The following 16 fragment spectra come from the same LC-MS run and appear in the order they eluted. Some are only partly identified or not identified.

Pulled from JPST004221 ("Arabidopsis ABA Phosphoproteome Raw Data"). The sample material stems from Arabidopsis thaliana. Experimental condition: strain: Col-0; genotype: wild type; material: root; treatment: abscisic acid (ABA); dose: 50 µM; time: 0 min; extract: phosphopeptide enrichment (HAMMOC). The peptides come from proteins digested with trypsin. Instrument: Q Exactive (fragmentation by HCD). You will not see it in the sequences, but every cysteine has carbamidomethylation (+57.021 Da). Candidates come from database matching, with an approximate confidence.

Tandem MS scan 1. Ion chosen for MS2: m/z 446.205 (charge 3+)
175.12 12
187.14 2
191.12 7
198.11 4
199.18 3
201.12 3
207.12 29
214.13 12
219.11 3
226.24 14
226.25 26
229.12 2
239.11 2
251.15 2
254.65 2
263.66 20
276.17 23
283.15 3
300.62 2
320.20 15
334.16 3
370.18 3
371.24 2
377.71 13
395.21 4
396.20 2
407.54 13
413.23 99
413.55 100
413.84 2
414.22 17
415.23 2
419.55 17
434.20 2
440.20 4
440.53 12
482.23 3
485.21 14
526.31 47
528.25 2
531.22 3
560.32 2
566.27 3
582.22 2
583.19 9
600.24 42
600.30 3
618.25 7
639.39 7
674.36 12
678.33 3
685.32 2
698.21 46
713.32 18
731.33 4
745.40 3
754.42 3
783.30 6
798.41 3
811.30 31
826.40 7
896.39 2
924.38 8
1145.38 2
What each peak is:
- 175.12: y1
- 198.11: y3-H2O²⁺
- 201.12: int DL-CO
- 207.12: y3²⁺
- 214.13: b2
- 229.12: int DL
- 239.11: int HT
- 251.15: int LH
- 254.65: y4-H2O²⁺
- 263.66: y4²⁺
- 276.17: y2
- 283.15: b3-H3PO4
- 300.62: b6-H3PO4²⁺
- 320.20: y5²⁺
- 370.18: b4-H3PO4
- 377.71: y6²⁺
- 395.21: y3-H2O
- 396.20: y3-NH3
- 413.23: y3
- 413.55: prec-H3PO4³⁺
- 440.20: prec-H2O³⁺
- 440.53: prec-NH3³⁺
- 482.23: b9-H3PO4²⁺
- 485.21: b5-H3PO4
- 526.31: y4
- 531.22: b9²⁺
- 583.19: b5
- 600.24: b6-H3PO4
- 639.39: y5
- 698.21: b6
- 713.32: b7-H3PO4
- 754.42: y6
- 783.30: a7
- 811.30: b7
- 826.40: b8-H3PO4
- 896.39: a8
- 924.38: b8
ID: RGS[Phospho]SDDLLHTR 75%; or RGSS[Phospho]DDLLHTR 25%
Positional isomers that this scan does not fully resolve.

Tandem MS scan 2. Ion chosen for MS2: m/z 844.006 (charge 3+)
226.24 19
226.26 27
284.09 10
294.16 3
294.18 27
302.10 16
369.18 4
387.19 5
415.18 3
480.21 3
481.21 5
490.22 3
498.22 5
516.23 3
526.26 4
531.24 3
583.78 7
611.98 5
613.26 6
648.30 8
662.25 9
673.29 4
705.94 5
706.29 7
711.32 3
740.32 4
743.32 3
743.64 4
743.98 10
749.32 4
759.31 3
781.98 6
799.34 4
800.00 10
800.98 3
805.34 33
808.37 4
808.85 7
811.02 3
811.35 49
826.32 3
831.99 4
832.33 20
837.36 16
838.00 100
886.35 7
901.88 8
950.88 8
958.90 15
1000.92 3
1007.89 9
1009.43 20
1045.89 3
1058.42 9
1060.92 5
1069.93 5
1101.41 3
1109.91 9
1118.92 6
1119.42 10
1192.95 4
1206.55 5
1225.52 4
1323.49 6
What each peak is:
- 284.09: b3-H2O
- 294.18: y2
- 302.10: b3
- 387.19: a4
- 415.18: b4
- 498.22: b5-H2O
- 516.23: b5
- 526.26: y9²⁺
- 583.78: y10²⁺
- 648.30: y11²⁺
- 740.32: y13-H3PO4²⁺
- 743.64: y19³⁺
- 743.98: y19³⁺ iso1
- 759.31: b7
- 781.98: y20³⁺
- 800.98: y21³⁺
- 808.85: y14-H3PO4²⁺
- 811.35: prec-H3PO4³⁺
- 837.36: y15-H3PO4²⁺
- 838.00: prec-H2O³⁺
- 886.35: y15²⁺
- 901.88: y16-H3PO4²⁺
- 958.90: y17-H3PO4²⁺
- 1007.89: y17²⁺
- 1009.43: y18-H3PO4²⁺
- 1058.42: y18²⁺
- 1069.93: b20-H3PO4²⁺
- 1109.91: b20-H2O²⁺
- 1118.92: b20²⁺
- 1119.42: b20²⁺ iso1
ID: EGDLTNEGHS[Phospho]DEDRSQGAEEFK 98%
Elemental formula: C98H149N30O47P; Theoretical neutral mass: 2528.9929 Da; Residues whose order the peaks leave open: N6-E7, G8-D11, R14-E20, F21-K22

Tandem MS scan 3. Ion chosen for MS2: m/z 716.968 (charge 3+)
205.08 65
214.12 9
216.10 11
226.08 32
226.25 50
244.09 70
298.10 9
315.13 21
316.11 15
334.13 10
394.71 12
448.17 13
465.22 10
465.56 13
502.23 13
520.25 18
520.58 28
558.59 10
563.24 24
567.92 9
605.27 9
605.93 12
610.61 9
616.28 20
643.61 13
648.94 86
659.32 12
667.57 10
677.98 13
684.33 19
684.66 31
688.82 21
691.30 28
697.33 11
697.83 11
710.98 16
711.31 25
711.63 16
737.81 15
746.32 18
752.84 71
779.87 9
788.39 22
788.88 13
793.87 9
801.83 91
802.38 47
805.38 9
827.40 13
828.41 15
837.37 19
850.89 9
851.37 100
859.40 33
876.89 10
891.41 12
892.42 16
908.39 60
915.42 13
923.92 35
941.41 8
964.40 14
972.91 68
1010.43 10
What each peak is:
- 205.08: y2
- 214.12: int VN
- 216.10: int EN-CO
- 226.08: int EN-H2O
- 244.09: int EN
- 315.13: int NEA
- 316.11: y3-H2O
- 334.13: y3
- 394.71: b6²⁺
- 448.17: y4
- 688.82: b12-H3PO4²⁺
- 737.81: b12²⁺
- 752.84: b13-H3PO4²⁺
- 801.83: b13²⁺
- 802.38: b14-H3PO4²⁺
- 851.37: b14²⁺
- 859.40: b15-H3PO4²⁺
- 908.39: b15²⁺
- 923.92: b16-H3PO4²⁺
- 964.40: b16-NH3²⁺
- 972.91: b16²⁺
ID: KM[Oxidation]ENLRPYSGS[Phospho]DQVNEAD 55%; or KM[Oxidation]ENLRPYS[Phospho]GSDQVNEAD 35%
Positional isomers that this scan does not fully resolve.

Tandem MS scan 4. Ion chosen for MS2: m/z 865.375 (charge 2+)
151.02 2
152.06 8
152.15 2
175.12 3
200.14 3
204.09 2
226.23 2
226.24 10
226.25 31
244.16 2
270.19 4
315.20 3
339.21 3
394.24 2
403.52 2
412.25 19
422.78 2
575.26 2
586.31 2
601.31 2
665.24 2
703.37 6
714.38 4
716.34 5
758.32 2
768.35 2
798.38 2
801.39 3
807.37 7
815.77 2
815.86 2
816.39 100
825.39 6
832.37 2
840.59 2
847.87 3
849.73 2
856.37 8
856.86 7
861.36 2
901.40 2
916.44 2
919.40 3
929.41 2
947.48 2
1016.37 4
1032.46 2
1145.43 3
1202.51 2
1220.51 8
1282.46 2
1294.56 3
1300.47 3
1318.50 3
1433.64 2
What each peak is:
- 200.14: y2-H2O
- 270.19: b2
- 315.20: y3
- 339.21: b3-H3PO4
- 394.24: y4-H2O
- 412.25: y4
- 586.31: y6
- 601.31: b5-H3PO4
- 714.38: y7
- 716.34: b6-H3PO4
- 816.39: prec-H3PO4²⁺
- 856.37: prec-H2O²⁺
- 856.86: prec-NH3²⁺
- 916.44: y9
- 1016.37: b8
- 1220.51: b11-H3PO4
- 1300.47: b11-H2O
- 1318.50: b11
ID: RLS[Phospho]FDDSDQSSPPAK 99%
Elemental formula: C69H109N20O30P; Theoretical neutral mass: 1728.7356 Da; Residues whose order the peaks leave open: R1-L2, S3-D6, S7-D8, P13-K15

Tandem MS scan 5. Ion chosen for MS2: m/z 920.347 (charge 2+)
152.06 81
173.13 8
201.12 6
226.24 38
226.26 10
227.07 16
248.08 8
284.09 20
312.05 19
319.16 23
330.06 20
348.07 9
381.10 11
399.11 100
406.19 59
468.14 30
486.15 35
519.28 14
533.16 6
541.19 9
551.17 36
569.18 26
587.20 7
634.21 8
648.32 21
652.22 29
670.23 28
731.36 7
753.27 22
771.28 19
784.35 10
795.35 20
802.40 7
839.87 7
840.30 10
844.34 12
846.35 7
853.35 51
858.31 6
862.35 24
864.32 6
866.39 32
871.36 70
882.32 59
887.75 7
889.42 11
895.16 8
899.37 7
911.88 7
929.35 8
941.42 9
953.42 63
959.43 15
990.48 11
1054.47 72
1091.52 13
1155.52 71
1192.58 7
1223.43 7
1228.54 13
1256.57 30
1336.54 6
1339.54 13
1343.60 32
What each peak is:
- 173.13: int IS-CO
- 201.12: int IS
- 227.07: b2-H3PO4
- 284.09: b3-H3PO4
- 319.16: y3
- 399.11: b4-H3PO4
- 406.19: y4
- 486.15: b5-H3PO4
- 519.28: y5
- 587.20: b6-H3PO4
- 648.32: y6
- 731.36: y7-CH4SO
- 795.35: y7
- 802.40: y8-CH4SO
- 866.39: y8
- 871.36: prec-H3PO4²⁺
- 889.42: y9-CH4SO
- 953.42: y9
- 990.48: y10-CH4SO
- 1054.47: y10
- 1091.52: y11-CH4SO
- 1155.52: y11
- 1192.58: y12-CH4SO
- 1223.43: b12-H3PO4
- 1256.57: y12
- 1343.60: y13
ID: [Acetyl]-S[Phospho]DGDSTTTSAM[Oxidation]EISGDK 99%
Elemental formula: C67H111N18O38PS; Theoretical neutral mass: 1838.6765 Da; Residues whose order the peaks leave open: S1-D4, G15-K17

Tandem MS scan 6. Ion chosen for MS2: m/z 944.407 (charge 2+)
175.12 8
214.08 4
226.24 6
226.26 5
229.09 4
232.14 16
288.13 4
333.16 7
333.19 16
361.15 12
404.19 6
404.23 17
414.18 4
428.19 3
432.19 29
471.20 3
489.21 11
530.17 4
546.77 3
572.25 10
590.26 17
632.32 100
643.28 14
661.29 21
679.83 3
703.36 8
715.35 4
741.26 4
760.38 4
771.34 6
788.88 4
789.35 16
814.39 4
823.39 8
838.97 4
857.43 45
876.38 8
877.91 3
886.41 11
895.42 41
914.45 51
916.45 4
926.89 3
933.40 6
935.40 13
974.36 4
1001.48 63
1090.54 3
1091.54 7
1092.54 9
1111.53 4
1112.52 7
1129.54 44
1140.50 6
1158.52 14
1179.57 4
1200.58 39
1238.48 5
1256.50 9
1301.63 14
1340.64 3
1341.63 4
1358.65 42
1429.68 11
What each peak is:
- 175.12: y1
- 214.08: b3-H3PO4
- 232.14: y2
- 333.19: y3
- 361.15: b4-H3PO4
- 404.23: y4
- 432.19: b5-H3PO4
- 489.21: b6-H3PO4
- 530.17: b5
- 590.26: b7-H3PO4
- 632.32: y6
- 661.29: b8-H3PO4
- 679.83: y15²⁺
- 703.36: y7
- 715.35: y16²⁺
- 741.26: b8-H2O
- 760.38: y8
- 788.88: y17²⁺
- 789.35: b9-H3PO4
- 823.39: y18-H3PO4²⁺
- 857.43: y9
- 876.38: b10-H3PO4
- 895.42: prec-H3PO4²⁺
- 914.45: y10
- 933.40: b11-H3PO4
- 935.40: prec-H2O²⁺
- 974.36: b10
- 1001.48: y11
- 1111.53: y12-H2O
- 1112.52: y12-NH3
- 1129.54: y12
- 1158.52: b14-H3PO4
- 1200.58: y13
- 1238.48: b14-H2O
- 1256.50: b14
- 1301.63: y14
- 1340.64: y15-H2O
- 1341.63: y15-NH3
- 1358.65: y15
- 1429.68: y16
ID: SGS[Phospho]FAGTAQSGPGAPMATGR 90%; or S[Phospho]GSFAGTAQSGPGAPMATGR 5%
Positional isomers that this scan does not fully resolve.
Elemental formula: C74H119N24O30PS; Theoretical neutral mass: 1886.7982 Da; Residues whose order the peaks leave open: S1-S3, P15-M16

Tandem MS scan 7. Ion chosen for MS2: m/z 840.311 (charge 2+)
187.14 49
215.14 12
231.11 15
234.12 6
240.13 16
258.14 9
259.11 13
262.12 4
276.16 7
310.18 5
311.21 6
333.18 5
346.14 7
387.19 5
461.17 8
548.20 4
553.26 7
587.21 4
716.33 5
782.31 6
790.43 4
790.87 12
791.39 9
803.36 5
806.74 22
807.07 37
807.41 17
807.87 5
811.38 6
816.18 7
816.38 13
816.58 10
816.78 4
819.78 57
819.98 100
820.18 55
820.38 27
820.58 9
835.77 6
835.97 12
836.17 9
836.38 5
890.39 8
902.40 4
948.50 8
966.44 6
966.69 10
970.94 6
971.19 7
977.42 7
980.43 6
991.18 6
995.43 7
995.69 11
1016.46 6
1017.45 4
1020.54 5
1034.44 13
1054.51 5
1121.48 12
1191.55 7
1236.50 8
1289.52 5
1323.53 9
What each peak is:
- 259.11: b2-H3PO4
- 310.18: y2
- 346.14: b3-H3PO4
- 461.17: b4-H3PO4
- 548.20: b5-H3PO4
- 553.26: y5
- 716.33: y6
- 803.36: y7
- 890.39: y8
- 977.42: y9
- 1034.44: y10
- 1121.48: y11
- 1236.50: y12
- 1323.53: y13
ID: [Acetyl]-S[Phospho]FSDSGSSSYGGEYK 90%
Elemental formula: C68H95N16O32P; Theoretical neutral mass: 1678.6036 Da; Source protein: Protein transport Sec1b (SEC1B, Q9SZ77); Residues whose order the peaks leave open: S1-F2, G11-E13, Y14-K15

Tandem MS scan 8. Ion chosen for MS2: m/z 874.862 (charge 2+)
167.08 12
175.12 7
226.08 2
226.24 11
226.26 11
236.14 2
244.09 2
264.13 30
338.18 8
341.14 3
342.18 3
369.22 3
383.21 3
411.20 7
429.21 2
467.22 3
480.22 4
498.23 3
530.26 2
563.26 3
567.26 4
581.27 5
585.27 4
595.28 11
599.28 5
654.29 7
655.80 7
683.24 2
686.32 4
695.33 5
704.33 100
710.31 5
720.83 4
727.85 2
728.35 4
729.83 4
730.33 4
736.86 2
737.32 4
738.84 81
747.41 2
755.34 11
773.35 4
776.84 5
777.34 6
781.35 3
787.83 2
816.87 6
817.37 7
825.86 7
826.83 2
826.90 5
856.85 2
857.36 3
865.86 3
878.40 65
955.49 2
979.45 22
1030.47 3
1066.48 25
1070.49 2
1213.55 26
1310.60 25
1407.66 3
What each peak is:
- 175.12: y1
- 244.09: b3-H3PO4
- 338.18: y2
- 341.14: b4-H3PO4
- 342.18: int PPF
- 429.21: int PPFS
- 467.22: y3
- 530.26: int PPFST
- 585.27: b6-H3PO4
- 595.28: y4
- 655.80: y11²⁺
- 683.24: b6
- 695.33: y12-H2O²⁺
- 704.33: y12²⁺
- 710.31: y5
- 738.84: y13-H3PO4²⁺
- 773.35: b8-H3PO4
- 781.35: y6
- 787.83: y13²⁺
- 865.86: prec-H2O²⁺
- 878.40: y7
- 979.45: y8
- 1066.48: y9
- 1213.55: y10
- 1310.60: y11
- 1407.66: y12
ID: SSS[Phospho]PPFSTPADQEYR 98%
Elemental formula: C72H106N19O30P; Theoretical neutral mass: 1747.7091 Da; Source protein: Transcription factor MYC2 (MYC2, Q39204); Residues whose order the peaks leave open: none

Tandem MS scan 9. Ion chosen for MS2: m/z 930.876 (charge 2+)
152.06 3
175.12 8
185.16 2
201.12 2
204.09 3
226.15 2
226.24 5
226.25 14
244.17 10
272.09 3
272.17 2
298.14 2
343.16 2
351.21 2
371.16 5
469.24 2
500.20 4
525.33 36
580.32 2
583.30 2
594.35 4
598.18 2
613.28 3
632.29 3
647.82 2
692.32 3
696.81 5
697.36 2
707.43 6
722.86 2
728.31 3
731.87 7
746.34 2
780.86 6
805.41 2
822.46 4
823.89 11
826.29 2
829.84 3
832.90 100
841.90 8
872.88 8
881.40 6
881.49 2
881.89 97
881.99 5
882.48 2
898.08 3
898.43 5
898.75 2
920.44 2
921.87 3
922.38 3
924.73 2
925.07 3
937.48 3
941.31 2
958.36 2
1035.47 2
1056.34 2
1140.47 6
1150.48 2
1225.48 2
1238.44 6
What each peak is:
- 175.12: y1
- 272.09: b3-H3PO4
- 351.21: int PPR
- 371.16: b4-H3PO4
- 469.24: y8-H3PO4²⁺
- 500.20: b5-H3PO4
- 525.33: y4
- 583.30: y10-H3PO4²⁺
- 594.35: y5-H3PO4
- 598.18: b5
- 613.28: b6-H3PO4
- 632.29: y10²⁺
- 647.82: y11-H3PO4²⁺
- 692.32: y5
- 696.81: y11²⁺
- 697.36: y12-H3PO4²⁺
- 707.43: y6-H3PO4
- 728.31: b7-H3PO4
- 746.34: y12²⁺
- 780.86: y13-H3PO4²⁺
- 805.41: y6
- 822.46: y7-H3PO4
- 826.29: b7
- 829.84: y13²⁺
- 881.89: prec-H3PO4²⁺
- 920.44: y7
- 921.87: prec-H2O²⁺
- 922.38: prec-NH3²⁺
- 937.48: y8-H3PO4
- 941.31: b8
- 958.36: b9-H3PO4
- 1035.47: y8
- 1056.34: b9
- 1150.48: y9
- 1238.44: b11-H3PO4
ID: SDS[Phospho]VELDDDLS[Phospho]PPRR 95%
Elemental formula: C69H115N21O35P2; Theoretical neutral mass: 1859.7340 Da; Residues whose order the peaks leave open: S1-D2, P12-R14

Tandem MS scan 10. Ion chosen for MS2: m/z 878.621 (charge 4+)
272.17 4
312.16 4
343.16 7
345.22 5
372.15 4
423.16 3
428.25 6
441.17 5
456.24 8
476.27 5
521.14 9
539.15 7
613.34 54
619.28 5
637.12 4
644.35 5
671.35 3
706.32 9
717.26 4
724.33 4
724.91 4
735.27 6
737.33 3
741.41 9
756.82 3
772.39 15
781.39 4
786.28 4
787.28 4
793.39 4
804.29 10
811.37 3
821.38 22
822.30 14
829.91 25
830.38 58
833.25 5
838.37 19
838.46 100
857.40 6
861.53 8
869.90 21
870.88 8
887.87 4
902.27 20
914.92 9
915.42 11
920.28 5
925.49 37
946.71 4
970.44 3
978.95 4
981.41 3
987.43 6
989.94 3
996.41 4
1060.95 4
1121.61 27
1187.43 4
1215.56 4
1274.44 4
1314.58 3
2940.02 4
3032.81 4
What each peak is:
- 343.16: b4
- 428.25: a5
- 456.24: b5
- 613.34: y11²⁺
- 857.40: y15²⁺
- 914.92: y16²⁺
- 915.42: y16²⁺ iso1
- 946.71: y24³⁺
- 970.44: y17-NH3²⁺
- 978.95: y17²⁺
ID: GDLGIAM[Oxidation]NQS[Phospho]QDNDQDEEDDPREGAVEVVNR 60%

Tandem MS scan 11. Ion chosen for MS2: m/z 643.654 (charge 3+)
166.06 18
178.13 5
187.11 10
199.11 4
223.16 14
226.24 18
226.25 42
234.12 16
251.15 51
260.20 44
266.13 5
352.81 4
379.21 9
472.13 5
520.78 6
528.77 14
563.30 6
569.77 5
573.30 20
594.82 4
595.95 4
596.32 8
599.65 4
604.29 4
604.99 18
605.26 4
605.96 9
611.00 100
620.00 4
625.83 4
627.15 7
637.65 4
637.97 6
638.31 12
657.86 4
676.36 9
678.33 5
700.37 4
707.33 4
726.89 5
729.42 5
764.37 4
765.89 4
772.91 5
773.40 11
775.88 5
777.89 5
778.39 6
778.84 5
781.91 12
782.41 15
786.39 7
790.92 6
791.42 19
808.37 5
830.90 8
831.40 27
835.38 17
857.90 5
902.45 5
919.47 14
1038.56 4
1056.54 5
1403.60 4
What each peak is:
- 223.16: a2
- 251.15: b2
- 260.20: y2
- 266.13: int HQ
- 379.21: b3
- 520.78: b9-H3PO4²⁺
- 528.77: y9²⁺
- 563.30: y5
- 569.77: b9²⁺
- 605.96: y15³⁺
- 611.00: prec-H3PO4³⁺
- 637.65: prec-H2O³⁺
- 637.97: prec-NH3³⁺
- 638.31: prec-NH3³⁺ iso1
- 676.36: y12-H3PO4²⁺
- 678.33: y6
- 726.89: y13-H3PO4²⁺
- 773.40: y7-H2O
- 775.88: y13²⁺
- 786.39: b14-H3PO4²⁺
- 790.92: y14-H3PO4²⁺
- 791.42: y7
- 830.90: y14-H2O²⁺
- 831.40: y14-NH3²⁺
- 835.38: b14²⁺
- 902.45: y8-NH3
- 919.47: y8
- 1056.54: y9
ID: LHQTS[Phospho]LIHQLDTSDIK 90%; or LHQT[Phospho]SLIHQLDTSDIK 5%
Positional isomers that this scan does not fully resolve.
Elemental formula: C80H134N23O30P; Theoretical neutral mass: 1927.9405 Da; Residues whose order the peaks leave open: T4-I7, T12-D14, I15-K16

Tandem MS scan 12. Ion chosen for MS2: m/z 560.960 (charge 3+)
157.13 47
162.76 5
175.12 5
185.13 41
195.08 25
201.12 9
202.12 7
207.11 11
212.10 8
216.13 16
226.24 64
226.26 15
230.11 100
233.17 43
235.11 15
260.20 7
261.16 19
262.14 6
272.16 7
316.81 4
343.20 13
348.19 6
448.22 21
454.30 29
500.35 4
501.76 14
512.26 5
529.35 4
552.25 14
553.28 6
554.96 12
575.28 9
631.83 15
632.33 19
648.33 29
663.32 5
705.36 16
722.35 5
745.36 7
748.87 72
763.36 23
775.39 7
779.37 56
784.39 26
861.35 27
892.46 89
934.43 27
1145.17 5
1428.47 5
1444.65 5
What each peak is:
- 157.13: a2
- 185.13: b2
- 260.20: y2
- 272.16: b3
- 348.19: int SFI
- 454.30: y4
- 554.96: prec-H2O³⁺
- 575.28: y10²⁺
- 631.83: y11²⁺
- 632.33: y11²⁺ iso1
- 705.36: y12²⁺
- 722.35: y6
- 748.87: y13²⁺
- 775.39: y14-H2O²⁺
- 784.39: y14²⁺
- 934.43: y8
ID: LASFISKPDS[Phospho]TPPLK 55%; or LASFISKPDST[Phospho]PPLK 45%
Positional isomers that this scan does not fully resolve.

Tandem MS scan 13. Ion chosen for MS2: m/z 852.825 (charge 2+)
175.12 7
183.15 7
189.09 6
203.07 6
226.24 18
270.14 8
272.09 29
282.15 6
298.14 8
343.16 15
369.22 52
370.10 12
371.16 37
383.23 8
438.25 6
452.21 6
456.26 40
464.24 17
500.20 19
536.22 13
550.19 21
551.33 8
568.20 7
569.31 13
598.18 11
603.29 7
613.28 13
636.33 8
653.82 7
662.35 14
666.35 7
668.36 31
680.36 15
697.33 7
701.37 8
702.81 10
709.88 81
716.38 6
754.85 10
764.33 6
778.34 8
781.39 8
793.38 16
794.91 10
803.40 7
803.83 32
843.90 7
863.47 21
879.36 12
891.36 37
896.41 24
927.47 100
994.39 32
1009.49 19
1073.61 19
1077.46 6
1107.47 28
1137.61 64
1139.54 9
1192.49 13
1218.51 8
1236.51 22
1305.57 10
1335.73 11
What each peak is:
- 175.12: y1
- 203.07: b2
- 272.09: b3-H3PO4
- 369.22: y3
- 371.16: b4-H3PO4
- 438.25: y4-H3PO4
- 500.20: b5-H3PO4
- 536.22: y4
- 551.33: y5-H3PO4
- 598.18: b5
- 613.28: b6-H3PO4
- 666.35: y6-H3PO4
- 702.81: y12-H3PO4²⁺
- 764.33: y6
- 781.39: y7-H3PO4
- 803.83: prec-H3PO4²⁺
- 879.36: y7
- 896.41: y8-H3PO4
- 994.39: y8
- 1009.49: y9-H3PO4
- 1107.47: y9
- 1218.51: y10-H2O
- 1236.51: y10
ID: SDS[Phospho]VELDDDLS[Phospho]PPR 95%
Elemental formula: C63H103N17O34P2; Theoretical neutral mass: 1703.6329 Da; Residues whose order the peaks leave open: S1-D2, S3-V4, D9-L10

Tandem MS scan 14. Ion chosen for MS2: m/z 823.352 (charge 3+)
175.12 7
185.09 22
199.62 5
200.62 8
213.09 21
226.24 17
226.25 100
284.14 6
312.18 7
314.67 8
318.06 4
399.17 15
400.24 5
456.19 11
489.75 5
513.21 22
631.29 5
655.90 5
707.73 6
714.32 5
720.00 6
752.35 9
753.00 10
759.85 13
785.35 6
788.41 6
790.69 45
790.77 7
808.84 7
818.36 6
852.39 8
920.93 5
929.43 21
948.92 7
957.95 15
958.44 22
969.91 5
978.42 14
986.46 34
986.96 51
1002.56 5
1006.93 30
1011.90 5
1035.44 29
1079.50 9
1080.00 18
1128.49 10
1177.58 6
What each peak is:
- 175.12: y1
- 185.09: a2
- 200.62: y3-H3PO4²⁺
- 213.09: b2
- 284.14: int PW
- 399.17: b3
- 400.24: y3-H3PO4
- 456.19: b4
- 513.21: b5
- 759.85: y14-H3PO4²⁺
- 790.69: prec-H3PO4³⁺
- 808.84: y14²⁺
- 852.39: b8
- 929.43: y17-H3PO4²⁺
- 957.95: y18-H3PO4²⁺
- 958.44: y18-H3PO4²⁺ iso1
- 969.91: y17-NH3²⁺
- 978.42: y17²⁺
- 986.46: y19-H3PO4²⁺
- 986.96: y19-H3PO4²⁺ iso1
- 1006.93: y18²⁺
- 1035.44: y19²⁺
- 1128.49: y20²⁺
ID: DPWGGPLEINTADSATDDDRS[Phospho]R 80%; or DPWGGPLEINTADS[Phospho]ATDDDRSR 5%
Positional isomers that this scan does not fully resolve.

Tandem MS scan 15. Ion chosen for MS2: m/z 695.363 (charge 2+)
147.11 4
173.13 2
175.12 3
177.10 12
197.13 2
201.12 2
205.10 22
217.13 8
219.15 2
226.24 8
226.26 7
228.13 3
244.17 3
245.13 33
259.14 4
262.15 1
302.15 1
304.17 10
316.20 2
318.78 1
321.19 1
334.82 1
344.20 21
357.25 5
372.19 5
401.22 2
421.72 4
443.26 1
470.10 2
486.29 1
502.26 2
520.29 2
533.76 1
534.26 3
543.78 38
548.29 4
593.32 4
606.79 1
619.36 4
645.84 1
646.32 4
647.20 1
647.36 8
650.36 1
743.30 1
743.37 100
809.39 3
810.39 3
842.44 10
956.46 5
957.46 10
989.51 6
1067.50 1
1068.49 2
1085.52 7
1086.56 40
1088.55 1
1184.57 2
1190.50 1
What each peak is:
- 175.12: y1
- 177.10: a2
- 197.13: int VP
- 205.10: b2
- 217.13: int PF-CO
- 245.13: int PF
- 304.17: b3
- 344.20: int FVP
- 372.19: y7²⁺
- 401.22: b4
- 421.72: y8²⁺
- 443.26: int VPFV
- 502.26: y4
- 520.29: a5
- 543.78: y10²⁺
- 548.29: b5
- 593.32: y11²⁺
- 619.36: a6
- 646.32: y6
- 647.36: b6
- 743.37: y7
- 842.44: y8
- 989.51: y9
- 1086.56: b11
ID: GFVPFVPGSPTER 99%
Elemental formula: C65H96N16O18; Theoretical neutral mass: 1388.7089 Da; Residues whose order the peaks leave open: G1-F2, G8-S9, P10-T11

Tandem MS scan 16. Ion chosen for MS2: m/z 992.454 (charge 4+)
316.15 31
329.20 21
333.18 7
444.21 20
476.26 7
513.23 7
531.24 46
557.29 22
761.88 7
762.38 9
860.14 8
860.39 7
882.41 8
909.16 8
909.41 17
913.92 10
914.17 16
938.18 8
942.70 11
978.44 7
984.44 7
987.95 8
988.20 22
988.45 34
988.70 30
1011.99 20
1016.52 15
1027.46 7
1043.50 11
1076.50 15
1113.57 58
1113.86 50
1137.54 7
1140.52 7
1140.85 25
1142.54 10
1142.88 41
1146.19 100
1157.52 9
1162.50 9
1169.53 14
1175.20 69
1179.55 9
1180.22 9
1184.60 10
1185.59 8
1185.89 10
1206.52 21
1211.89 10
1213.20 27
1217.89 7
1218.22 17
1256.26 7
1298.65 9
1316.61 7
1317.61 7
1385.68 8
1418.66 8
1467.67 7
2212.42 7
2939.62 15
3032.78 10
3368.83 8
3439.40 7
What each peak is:
- 316.15: b3
- 329.20: y3
- 444.21: b4
- 476.26: y4
- 513.23: b5-H2O
- 531.24: b5
- 557.29: y10²⁺
- 761.88: y14²⁺
- 762.38: y14²⁺ iso1
- 984.44: b25³⁺
- 987.95: prec-H2O⁴⁺
- 988.20: prec-NH3⁴⁺
- 988.45: prec-NH3⁴⁺ iso1
- 988.70: prec-NH3⁴⁺ iso2
- 1011.99: y18²⁺
- 1016.52: y9
- 1113.57: y10
- 1146.19: y29³⁺
- 1175.20: y30³⁺
- 1184.60: y11
- 1217.89: y31³⁺
- 1218.22: y31³⁺ iso1
- 1298.65: y12
- 1385.68: y13
ID: SDIQSPNFQQEAEFRS[Phospho]PQFQHSNAPPSENLFPGR 80%; or SDIQS[Phospho]PNFQQEAEFRSPQFQHSNAPPSENLFPGR 5%
Positional isomers that this scan does not fully resolve.